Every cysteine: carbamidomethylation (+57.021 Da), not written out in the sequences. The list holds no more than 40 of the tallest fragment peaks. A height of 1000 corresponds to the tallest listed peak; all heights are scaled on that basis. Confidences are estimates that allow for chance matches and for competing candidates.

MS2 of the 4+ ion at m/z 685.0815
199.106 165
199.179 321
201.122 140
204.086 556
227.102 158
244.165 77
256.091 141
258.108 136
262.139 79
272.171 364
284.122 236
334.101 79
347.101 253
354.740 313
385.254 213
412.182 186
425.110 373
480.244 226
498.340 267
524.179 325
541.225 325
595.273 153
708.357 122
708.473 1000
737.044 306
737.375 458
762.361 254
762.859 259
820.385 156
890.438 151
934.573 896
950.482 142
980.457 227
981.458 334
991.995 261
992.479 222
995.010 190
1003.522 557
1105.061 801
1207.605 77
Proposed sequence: LIDNN[+730.2644]KTEKEILDAFDK isolated at M+1, strong
Formula: C116H190N24O51
Theoretical neutral mass: 2735.3012 Da
Backbone bonds with an ion: 7 of 16
Protein: Prosaposin (PSAP, P07602)
Protein positions: 328-344
Precursor neutral mass: 2736.297 Da (M+1 peak)
Stretches of unproven order: D3-T7, E8-K9, E10-I11, A14-F15, D16-K17
Fragment assignments: 1105.061 (Y1²⁺), 1003.522 (Y0²⁺), 204.086 (oxonium HexNAc), 737.375 (Y1³⁺ M+1), 199.179 (a2), 737.044 (Y1³⁺), 480.244 (y4), 595.273 (y5), 890.438 (y15²⁺), 950.482 (y8), 708.357 (y6), 262.139 (y2), 1207.605 (y10)

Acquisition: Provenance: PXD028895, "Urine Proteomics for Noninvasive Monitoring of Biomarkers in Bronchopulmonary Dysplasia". organism=Homo sapiens. Recorded for this sample: material: urine; time: within 72 hours of birth; extract: MStern Blotting tryptic digest. Proteolytic enzyme: trypsin. Acquired on Q Exactive with HCD.